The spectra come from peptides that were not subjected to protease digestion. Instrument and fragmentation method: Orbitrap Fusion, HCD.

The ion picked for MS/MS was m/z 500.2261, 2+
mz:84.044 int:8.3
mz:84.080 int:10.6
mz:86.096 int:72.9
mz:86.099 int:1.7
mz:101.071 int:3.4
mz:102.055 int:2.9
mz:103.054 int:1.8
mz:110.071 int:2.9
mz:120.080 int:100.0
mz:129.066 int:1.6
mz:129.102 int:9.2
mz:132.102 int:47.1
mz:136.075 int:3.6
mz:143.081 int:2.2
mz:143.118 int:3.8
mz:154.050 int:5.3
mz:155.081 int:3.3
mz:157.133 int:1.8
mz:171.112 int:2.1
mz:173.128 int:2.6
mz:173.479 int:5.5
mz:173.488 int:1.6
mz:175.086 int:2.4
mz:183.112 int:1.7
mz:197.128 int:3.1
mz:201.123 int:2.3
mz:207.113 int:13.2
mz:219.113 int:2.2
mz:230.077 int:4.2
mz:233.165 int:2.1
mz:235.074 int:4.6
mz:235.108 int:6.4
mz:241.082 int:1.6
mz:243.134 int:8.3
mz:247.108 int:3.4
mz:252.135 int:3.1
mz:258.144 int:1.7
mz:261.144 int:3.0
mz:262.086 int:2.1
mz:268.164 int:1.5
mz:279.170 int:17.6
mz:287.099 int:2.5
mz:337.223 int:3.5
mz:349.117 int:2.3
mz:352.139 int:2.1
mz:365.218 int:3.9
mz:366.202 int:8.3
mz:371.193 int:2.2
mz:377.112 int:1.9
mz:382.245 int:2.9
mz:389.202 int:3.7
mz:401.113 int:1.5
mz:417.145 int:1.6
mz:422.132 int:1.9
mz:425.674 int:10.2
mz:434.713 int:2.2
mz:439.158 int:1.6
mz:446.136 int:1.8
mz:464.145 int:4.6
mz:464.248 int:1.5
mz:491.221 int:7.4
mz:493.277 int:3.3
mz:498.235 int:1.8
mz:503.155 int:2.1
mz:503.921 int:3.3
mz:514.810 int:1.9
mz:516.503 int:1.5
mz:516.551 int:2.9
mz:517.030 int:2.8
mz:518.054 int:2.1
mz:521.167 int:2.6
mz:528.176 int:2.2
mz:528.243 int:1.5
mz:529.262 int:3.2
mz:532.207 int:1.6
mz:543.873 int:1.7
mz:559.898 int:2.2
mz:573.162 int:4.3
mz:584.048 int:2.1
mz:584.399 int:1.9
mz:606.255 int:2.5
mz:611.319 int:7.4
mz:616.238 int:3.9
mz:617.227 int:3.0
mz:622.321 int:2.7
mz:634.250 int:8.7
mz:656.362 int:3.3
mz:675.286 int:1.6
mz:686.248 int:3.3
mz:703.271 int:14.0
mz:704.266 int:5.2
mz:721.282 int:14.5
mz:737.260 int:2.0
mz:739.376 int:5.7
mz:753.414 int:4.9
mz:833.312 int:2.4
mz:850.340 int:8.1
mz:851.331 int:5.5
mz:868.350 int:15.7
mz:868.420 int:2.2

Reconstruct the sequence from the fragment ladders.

The 2+ precursor at m/z 500.2261 corresponds to a neutral mass of 998.438 Da.

y series | from C-terminus | start H2O + H+ (19.018):
y1 132.102: +113.084 = L/I
y2 279.170: +147.068 = F
y3 366.202: +87.032 = S
Step from the final y ion to the whole peptide (MH+): 633.24 = a stretch that the mass alone does not identify

Take a proton (1.007) as the start and read the b series from the N-terminus:
b2 235.074: +234.067 = possibly C + M, or M(+15.99) + S (order not shown)
b3 349.117: +114.043 = N
b4 464.145: +115.028 = D
b5 521.167: +57.022 = G
b6 634.250: +113.083 = L/I
b7 721.282: +87.032 = S
b8 868.350: +147.068 = F
What is left from the last b ion to MH+ less water: 113.08 = L/I

Result: [gap 234.067]NDGLSFL, incomplete where a mass is shown. L stands for leucine or isoleucine, which have the same mass.

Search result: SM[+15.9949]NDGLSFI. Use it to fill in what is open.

- SM[+15.9949]: calculated 234.067, observed 234.067
Its calculated mass is 998.438 Da, and the precursor gives 998.438.

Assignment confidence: very high
Fragment ions: 86.096 (imm(L/I)) | 120.080 (imm(F)) | 132.102 (y1+) | 143.118 (internal GL-CO) | 171.112 (internal GL) | 173.128 (internal LS-CO) | 183.112 (internal LS-H2O) | 201.123 (internal LS) | 207.113 (internal SF-CO) | 230.077 (internal ND) | 235.074 (b2+) | 235.108 (internal SF) | 258.144 (internal GLS) | 262.086 (internal M[+15.9949]N) | 279.170 (y2+) | 287.099 (internal NDG) | 349.117 (b3+) | 366.202 (y3+) | 377.112 (internal M[+15.9949]ND) | 446.136 (b4-H2O+) | 464.145 (b4+) | 491.221 (p-H2O++) | 503.155 (b5-H2O+) | 521.167 (b5+) | 606.255 (a6+) | 616.238 (b6-H2O+) | 617.227 (b6-NH3+) | 634.250 (b6+) | 703.271 (b7-H2O+) | 721.282 (b7+) | 850.340 (b8-H2O+) | 851.331 (b8-NH3+) | 868.350 (b8+)